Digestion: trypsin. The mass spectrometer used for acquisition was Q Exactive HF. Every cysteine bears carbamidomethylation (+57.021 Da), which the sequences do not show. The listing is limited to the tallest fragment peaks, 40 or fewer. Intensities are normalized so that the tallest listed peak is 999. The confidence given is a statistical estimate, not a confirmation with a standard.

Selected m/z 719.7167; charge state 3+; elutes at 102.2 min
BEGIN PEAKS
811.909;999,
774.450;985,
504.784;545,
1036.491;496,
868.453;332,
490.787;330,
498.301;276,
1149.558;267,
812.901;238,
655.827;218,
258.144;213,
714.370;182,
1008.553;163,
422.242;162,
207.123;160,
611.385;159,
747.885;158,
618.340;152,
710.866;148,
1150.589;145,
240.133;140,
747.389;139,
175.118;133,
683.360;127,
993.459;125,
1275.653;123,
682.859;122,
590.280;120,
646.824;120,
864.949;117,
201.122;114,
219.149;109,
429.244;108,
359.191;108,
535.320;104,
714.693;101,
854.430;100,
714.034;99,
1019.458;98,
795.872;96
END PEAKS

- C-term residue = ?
  K (lysine).

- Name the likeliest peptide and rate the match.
  LRIDLYPHINEEELFQK
Est. probability: 0.99

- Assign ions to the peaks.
  258.144	y2-NH3
422.242	y3
498.301	b4
504.784	b8^2+
535.320	y4
611.385	b5
618.340	b10^2+
682.859	b11^2+
683.360	b11^2+ isotope
714.034	p-NH3^3+
714.370	p-NH3^3+ isotope
747.389	b12^2+
747.885	b12^2+ isotope
774.450	b6
811.909	b13^2+
868.453	b14^2+
1008.553	b8
1019.458	y8-NH3
1036.491	y8
1149.558	y9

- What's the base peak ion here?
  You are looking at b13^2+ at m/z 811.909, which corresponds to the first 13 residues (LRIDLYPHINEEE), charge 2+.

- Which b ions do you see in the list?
  b4, b5, b6, b8, b10, b11, b12, b13 and b14.